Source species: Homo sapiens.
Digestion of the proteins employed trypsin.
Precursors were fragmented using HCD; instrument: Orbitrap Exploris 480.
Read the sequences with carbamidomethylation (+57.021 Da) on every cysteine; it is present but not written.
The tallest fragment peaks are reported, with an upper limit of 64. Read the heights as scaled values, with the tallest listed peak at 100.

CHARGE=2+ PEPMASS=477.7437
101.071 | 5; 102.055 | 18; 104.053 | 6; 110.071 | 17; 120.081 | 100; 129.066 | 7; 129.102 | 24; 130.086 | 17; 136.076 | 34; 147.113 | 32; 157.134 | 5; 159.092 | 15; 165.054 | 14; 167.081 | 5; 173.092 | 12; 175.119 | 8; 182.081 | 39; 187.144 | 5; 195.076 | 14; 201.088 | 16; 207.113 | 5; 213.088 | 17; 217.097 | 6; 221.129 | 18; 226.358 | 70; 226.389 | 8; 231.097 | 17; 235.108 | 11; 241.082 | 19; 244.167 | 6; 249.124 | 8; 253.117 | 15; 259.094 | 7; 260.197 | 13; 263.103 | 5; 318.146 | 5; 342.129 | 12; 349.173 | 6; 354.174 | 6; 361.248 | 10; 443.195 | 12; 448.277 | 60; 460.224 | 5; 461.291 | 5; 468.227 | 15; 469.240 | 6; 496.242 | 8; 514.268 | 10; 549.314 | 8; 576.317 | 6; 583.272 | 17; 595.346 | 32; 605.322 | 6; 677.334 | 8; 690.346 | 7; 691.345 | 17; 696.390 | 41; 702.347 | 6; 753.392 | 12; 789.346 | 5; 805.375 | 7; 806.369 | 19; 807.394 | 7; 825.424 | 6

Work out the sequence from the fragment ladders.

The neutral mass is 953.473 Da for the 2+ precursor at m/z 477.7437.

For the y series, read from the C-terminus and start from water plus a proton (19.018):
y1 147.113: +128.095 = K
y2 260.197: +113.084 = L/I
y3 361.248: +101.051 = T
y4 448.277: +87.029 = S
y5 595.346: +147.069 = F
y6 696.390: +101.044 = T
y7 825.424: +129.034 = E
Step from the last y ion to MH+: 129.06 = E

The matching sequence is EETFSTLK, which has a calculated mass of 953.471 Da. The mass differences alone cannot distinguish L from I.

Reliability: almost certain
Assigned peaks: 102.055 a1, 120.081 immonium F, 129.102 y1-H2O, 130.086 y1-NH3, 147.113 y1, 231.097 a2, 241.082 b2-H2O, 259.094 b2, 260.197 y2, 342.129 b3-H2O, 361.248 y3, 448.277 y4, 595.346 y5, 696.390 y6, 825.424 y7